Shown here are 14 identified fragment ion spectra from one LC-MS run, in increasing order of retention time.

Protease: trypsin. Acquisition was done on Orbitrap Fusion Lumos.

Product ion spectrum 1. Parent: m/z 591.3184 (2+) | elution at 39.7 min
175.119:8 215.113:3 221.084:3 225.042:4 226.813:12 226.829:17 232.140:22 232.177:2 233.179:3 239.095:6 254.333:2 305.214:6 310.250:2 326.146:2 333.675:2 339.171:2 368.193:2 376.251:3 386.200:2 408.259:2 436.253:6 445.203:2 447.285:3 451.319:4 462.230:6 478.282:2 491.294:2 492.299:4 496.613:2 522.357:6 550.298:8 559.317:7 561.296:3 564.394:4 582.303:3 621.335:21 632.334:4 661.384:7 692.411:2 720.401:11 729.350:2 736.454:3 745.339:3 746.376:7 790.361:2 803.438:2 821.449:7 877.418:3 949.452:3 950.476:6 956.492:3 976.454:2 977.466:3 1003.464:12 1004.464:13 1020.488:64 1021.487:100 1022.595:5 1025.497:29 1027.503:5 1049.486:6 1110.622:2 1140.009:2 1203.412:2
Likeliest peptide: [+304.2071]-MNAVTEGR
ID confidence: 0.99
Explained intensity: 25%
Marked peaks:
mz,ion
175.119,y1
215.113,y2-NH3
232.140,y2
305.214,cleaved tag
386.200,NAVT internal
408.259,a1
436.253,b1
445.203,y4-NH3
462.230,y4
550.298,b2
561.296,y5
621.335,b3
632.334,y6
692.411,a4
720.401,b4
729.350,y7-NH3
746.376,y7
803.438,b5-H2O
821.449,b5

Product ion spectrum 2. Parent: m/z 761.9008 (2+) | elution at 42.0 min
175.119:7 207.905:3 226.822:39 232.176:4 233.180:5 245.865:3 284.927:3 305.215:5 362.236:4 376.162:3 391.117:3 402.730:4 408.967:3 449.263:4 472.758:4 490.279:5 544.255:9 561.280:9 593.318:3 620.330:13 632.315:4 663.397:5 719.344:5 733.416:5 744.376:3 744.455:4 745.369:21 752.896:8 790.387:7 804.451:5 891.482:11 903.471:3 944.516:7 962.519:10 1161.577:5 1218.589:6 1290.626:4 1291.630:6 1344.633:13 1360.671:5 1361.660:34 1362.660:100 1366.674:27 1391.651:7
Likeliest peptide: [+304.2071]-GSGNIASAPAMSR
ID confidence: 0.99
Explained intensity: 28%
Marked peaks:
mz,ion
175.119,y1
305.215,cleaved tag
362.236,b1
376.162,y3-NH3
449.263,b2
544.255,y5-NH3
561.280,y5
620.330,b4
632.315,y6
719.344,y7
733.416,b5
752.896,precursor-H2O 2+
790.387,y8
804.451,b6
891.482,b7
903.471,y9
944.516,b8-H2O
962.519,b8
1161.577,y12

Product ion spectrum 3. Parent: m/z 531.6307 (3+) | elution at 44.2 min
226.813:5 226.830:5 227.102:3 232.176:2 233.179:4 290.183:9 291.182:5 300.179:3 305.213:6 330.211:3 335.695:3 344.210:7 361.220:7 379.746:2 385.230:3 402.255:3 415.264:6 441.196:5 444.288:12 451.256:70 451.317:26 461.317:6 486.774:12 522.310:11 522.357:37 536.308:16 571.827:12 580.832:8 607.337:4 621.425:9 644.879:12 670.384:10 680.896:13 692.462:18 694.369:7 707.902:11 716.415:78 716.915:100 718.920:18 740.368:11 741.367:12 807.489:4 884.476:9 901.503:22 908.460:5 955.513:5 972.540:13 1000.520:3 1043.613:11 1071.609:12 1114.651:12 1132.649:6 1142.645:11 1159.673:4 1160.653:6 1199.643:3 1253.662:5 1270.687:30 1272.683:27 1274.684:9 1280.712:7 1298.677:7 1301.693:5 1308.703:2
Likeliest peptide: [+304.2071]-SGTGSVDYAK[+304.2071]
ID confidence: 0.90
Explained intensity: 10%
Marked peaks:
mz,ion
305.213,cleaved tag
451.317,y1
522.357,y2
607.337,b4
694.369,b5
908.460,b7
Looks chimeric with: [+304.2071]-RPEVDAVAK[+304.2071], 3+, precursor 531.66. Ions: y3 621.425, y4 692.462, y5 807.489, b5 901.503, b6 972.540, b7 1071.609, y8 1132.649, b8 1142.645

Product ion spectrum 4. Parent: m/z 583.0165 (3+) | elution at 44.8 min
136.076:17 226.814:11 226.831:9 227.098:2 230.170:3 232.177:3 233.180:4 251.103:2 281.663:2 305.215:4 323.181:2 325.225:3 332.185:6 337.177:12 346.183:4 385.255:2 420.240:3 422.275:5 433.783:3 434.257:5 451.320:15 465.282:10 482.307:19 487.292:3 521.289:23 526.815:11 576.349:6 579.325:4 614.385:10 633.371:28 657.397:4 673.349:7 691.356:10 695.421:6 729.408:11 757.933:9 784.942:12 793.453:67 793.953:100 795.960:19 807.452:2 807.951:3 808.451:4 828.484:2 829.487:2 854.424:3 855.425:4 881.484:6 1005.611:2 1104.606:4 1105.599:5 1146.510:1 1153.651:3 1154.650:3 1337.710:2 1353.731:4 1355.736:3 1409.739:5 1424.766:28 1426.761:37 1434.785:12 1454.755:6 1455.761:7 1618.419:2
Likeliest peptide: [+304.2071]-EK[+304.2071]GEVNPPLR
ID confidence: 0.99
Explained intensity: 18%
Marked peaks:
mz,ion
305.215,cleaved tag
385.255,y3
433.783,b2 2+
434.257,b1
465.282,y4-NH3
482.307,y4
526.815,b4 2+
576.349,b5 2+
579.325,y5-NH3
633.371,b6 2+
657.397,y9 2+
695.421,y6
881.484,y8

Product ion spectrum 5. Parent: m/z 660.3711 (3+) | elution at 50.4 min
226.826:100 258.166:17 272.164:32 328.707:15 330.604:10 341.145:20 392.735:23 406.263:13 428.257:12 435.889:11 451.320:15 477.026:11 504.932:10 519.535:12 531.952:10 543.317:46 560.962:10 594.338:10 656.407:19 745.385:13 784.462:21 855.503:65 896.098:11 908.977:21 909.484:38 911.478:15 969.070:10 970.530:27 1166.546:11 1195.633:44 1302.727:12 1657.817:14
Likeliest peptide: [+304.2071]-THLQPQDPTLAQAVR
ID confidence: 0.90
Explained intensity: 48%
Marked peaks:
mz,ion
272.164,b2 2+
328.707,b3 2+
341.145,PQD internal
392.735,b4 2+
406.263,b1
428.257,y8 2+
543.317,b2
656.407,b3
784.462,b4
855.503,y8
970.530,y9
1195.633,y11

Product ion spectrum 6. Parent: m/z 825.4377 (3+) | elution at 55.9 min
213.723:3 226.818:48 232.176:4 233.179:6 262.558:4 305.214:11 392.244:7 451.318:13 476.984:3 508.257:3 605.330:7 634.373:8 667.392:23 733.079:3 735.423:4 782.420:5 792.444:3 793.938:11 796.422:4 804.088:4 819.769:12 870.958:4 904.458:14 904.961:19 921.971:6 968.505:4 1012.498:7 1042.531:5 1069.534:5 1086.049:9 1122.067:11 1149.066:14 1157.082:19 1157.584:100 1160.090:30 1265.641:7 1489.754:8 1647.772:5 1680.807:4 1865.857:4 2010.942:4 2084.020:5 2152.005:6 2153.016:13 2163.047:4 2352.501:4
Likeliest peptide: [+304.2071]-SLETGNFRPVGETDSEK[+304.2071]
ID confidence: 0.99
Explained intensity: 30%
Marked peaks:
mz,ion
305.214,cleaved tag
392.244,b1
451.318,y1
605.330,b8 2+
634.373,b3
667.392,y3
735.423,b4
782.420,y4
792.444,b5
796.422,b12 2+
819.769,precursor-NH3 3+
904.458,b14 2+
904.961,b14 2+ isotope
1012.498,y6
1069.534,y7
1265.641,y9

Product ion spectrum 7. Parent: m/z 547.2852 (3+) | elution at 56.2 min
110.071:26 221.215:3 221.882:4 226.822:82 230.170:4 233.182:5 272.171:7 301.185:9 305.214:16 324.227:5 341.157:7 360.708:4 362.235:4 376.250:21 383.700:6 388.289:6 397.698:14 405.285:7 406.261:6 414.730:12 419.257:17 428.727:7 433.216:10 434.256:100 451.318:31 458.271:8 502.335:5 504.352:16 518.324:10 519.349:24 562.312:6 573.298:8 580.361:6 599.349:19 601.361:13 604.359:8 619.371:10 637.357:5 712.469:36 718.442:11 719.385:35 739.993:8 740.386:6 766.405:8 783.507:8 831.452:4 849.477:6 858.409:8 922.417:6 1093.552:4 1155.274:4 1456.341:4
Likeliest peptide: [+304.2071]-NVTVMAM[+15.9949]DSVPR
ID confidence: 0.85
Explained intensity: 17%
Marked peaks:
mz,ion
272.171,y2
305.214,cleaved tag
419.257,b1
458.271,y4
518.324,b2
573.298,y5
601.361,b3-H2O
619.371,b3
718.442,b4
849.477,b5
858.409,y8-CH4SO
922.417,y8
Looks chimeric with: [+304.2071]-AVEDHAPILITR, 3+, precursor 546.99. Ions: y4 502.335, b3 604.359, y6 712.469, b4 719.385, y7 783.507

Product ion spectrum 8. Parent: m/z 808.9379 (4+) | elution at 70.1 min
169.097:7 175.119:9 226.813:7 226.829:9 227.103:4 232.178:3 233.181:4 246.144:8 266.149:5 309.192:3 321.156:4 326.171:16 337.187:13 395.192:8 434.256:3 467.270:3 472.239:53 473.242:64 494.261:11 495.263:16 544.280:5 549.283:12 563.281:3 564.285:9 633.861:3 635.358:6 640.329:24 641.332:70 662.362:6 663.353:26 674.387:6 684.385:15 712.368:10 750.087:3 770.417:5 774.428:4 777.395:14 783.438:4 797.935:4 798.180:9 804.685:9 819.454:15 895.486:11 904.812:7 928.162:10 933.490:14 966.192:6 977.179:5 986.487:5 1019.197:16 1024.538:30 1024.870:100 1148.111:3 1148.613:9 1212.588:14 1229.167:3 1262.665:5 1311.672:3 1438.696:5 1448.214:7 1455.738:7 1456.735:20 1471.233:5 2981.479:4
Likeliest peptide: [+304.2071]-EDLDK[+304.2071]GTPTVISRPESEFTAIYR
ID confidence: 0.99
Explained intensity: 21%
Marked peaks:
mz,ion
175.119,y1
321.156,y2-NH3
434.256,b1
549.283,b2
633.861,b6 2+
662.362,b3
674.387,b13 3+
684.385,b7 2+
770.417,y6
774.428,b9-H2O 2+
777.395,b4
783.438,b9 2+
804.685,precursor-NH3 4+
819.454,y19 3+
895.486,y21 3+
928.162,b20 3+
933.490,y16 2+
986.487,y8
1212.588,y10
1438.696,y12-NH3

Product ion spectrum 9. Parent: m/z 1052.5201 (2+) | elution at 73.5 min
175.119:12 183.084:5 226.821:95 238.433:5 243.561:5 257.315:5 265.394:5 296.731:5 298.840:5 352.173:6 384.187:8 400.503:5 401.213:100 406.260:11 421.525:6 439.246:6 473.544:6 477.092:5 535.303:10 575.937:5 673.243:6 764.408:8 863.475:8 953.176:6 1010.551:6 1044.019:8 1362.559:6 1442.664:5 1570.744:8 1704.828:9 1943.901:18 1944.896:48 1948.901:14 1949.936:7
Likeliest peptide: [+304.2071]-TEGATVFGYQVMDPER
ID confidence: 0.90
Explained intensity: 35%
Marked peaks:
mz,ion
175.119,y1
384.187,y3-NH3
401.213,y3
406.260,b1
535.303,b2
764.408,b5
863.475,b6
1010.551,b7

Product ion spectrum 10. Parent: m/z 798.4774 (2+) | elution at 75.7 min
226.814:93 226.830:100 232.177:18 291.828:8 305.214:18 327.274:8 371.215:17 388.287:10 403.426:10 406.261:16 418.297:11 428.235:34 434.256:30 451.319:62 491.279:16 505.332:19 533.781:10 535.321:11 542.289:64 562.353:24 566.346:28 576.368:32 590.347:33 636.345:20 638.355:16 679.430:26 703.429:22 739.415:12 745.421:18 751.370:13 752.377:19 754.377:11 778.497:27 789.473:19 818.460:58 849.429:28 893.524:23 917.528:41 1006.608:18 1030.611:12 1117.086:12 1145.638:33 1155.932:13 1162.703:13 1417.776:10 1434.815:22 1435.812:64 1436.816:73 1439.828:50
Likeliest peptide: [+304.2071]-EGVLDVIDK[+304.2071]
ID confidence: 0.99
Explained intensity: 39%
Marked peaks:
mz,ion
305.214,cleaved tag
406.261,a1
434.256,b1
451.319,y1
491.279,b2
562.353,a3
566.346,y2
590.347,b3
679.430,y3
703.429,b4
778.497,y4
789.473,precursor-H2O 2+
818.460,b5
893.524,y5
917.528,b6
1006.608,y6
1030.611,b7
1145.638,b8
1162.703,y8

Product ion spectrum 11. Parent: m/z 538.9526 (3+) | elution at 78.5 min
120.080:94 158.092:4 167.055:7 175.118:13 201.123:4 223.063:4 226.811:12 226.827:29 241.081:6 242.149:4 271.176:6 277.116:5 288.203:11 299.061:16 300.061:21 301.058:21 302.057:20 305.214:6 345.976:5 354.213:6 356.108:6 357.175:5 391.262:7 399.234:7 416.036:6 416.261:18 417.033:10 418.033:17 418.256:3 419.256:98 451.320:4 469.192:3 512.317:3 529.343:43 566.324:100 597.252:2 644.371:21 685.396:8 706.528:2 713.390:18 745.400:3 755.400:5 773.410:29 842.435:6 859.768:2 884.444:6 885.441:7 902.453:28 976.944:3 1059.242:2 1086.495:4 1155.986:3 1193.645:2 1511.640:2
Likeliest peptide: [+304.2071]-NFFEEDLQIR
ID confidence: 0.99
Explained intensity: 70%
Marked peaks:
mz,ion
120.080,immonium F
158.092,y1-NH3
175.118,y1
242.149,LQ internal
271.176,y2-NH3
277.116,FE internal
288.203,y2
305.214,cleaved tag
357.175,DLQ internal
391.262,a1
399.234,y3-NH3
416.261,y3
419.256,b1
512.317,y4-NH3
529.343,y4
566.324,b2
644.371,y5
685.396,a3
713.390,b3
755.400,y6-H2O
773.410,y6
842.435,b4
884.444,y7-H2O
902.453,y7
1086.495,b6

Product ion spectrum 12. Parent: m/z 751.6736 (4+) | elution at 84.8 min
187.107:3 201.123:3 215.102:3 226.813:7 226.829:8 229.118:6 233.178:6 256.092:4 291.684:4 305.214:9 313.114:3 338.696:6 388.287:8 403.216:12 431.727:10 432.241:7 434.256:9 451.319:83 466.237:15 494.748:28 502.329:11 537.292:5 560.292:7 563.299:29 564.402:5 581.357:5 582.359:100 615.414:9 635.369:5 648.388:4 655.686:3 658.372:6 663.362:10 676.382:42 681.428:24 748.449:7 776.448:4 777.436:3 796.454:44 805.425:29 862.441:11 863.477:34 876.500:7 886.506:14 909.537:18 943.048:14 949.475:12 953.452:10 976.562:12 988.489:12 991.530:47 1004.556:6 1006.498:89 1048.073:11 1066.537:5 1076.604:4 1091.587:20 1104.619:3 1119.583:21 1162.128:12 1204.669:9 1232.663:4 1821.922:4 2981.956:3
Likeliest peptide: [+304.2071]-EEIEGSGILSK[+304.2071]DDIIDVMK[+304.2071]
ID confidence: 0.99
Explained intensity: 75%
Marked peaks:
mz,ion
187.107,DV-CO internal
201.123,LS internal
215.102,DV internal
229.118,DI internal
291.684,y2 2+
305.214,cleaved tag
434.256,b1
451.319,y1
563.299,b2
582.359,y2
635.369,SK[+304.2071]D internal
648.388,a3
658.372,b3-H2O
663.362,K[+304.2071]DD internal
676.382,b3
681.428,y3
748.449,LSK[+304.2071]D internal
776.448,K[+304.2071]DDI internal
796.454,y4
805.425,b4
862.441,b5
876.500,b11 2+
886.506,y10 2+
909.537,y5
943.048,y11 2+
949.475,b6
988.489,b7-H2O
991.530,b13 2+
1006.498,b7
1048.073,b14 2+
1091.587,a8
1104.619,b15 2+
1119.583,b8
1162.128,b16 2+
1204.669,a9
1232.663,b9

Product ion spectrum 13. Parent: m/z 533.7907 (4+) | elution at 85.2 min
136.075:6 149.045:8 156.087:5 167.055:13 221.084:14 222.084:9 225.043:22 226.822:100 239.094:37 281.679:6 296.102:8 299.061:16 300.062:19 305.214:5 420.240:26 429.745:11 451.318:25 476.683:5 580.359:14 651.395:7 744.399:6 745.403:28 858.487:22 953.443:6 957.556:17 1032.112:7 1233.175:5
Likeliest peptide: [+304.2071]-DLPDLVYMTEAEK[+304.2071]
ID confidence: 0.99
Explained intensity: 35%
Marked peaks:
mz,ion
136.075,immonium Y
281.679,y2-H2O 2+
305.214,cleaved tag
420.240,b1
451.318,y1
580.359,y2
651.395,y3
745.403,b4
858.487,b5
957.556,b6

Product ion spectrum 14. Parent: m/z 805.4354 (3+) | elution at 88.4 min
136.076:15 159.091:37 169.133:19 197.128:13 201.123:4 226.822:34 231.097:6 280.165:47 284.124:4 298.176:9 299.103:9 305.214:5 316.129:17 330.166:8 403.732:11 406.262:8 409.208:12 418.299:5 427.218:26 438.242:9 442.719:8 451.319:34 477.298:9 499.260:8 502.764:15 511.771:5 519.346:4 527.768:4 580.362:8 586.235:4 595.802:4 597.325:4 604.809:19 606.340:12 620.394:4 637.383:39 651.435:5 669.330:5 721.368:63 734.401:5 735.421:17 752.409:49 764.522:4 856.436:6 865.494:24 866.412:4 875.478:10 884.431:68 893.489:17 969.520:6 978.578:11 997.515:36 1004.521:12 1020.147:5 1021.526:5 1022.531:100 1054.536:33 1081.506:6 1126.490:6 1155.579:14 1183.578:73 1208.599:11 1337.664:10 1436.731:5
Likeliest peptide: [+304.2071]-LTTDASEWEVLLDGEK[+304.2071]
ID confidence: 0.99
Explained intensity: 36%
Marked peaks:
mz,ion
159.091,immonium W
305.214,cleaved tag
418.299,b1
451.319,y1
519.346,b2
580.362,y2
620.394,b3
637.383,y3
734.401,y4-H2O
735.421,b4
752.409,y4
865.494,y5
875.478,b6-H2O
893.489,b6
978.578,y6
1004.521,b7-H2O
1022.531,b7
1337.664,b9
1436.731,b10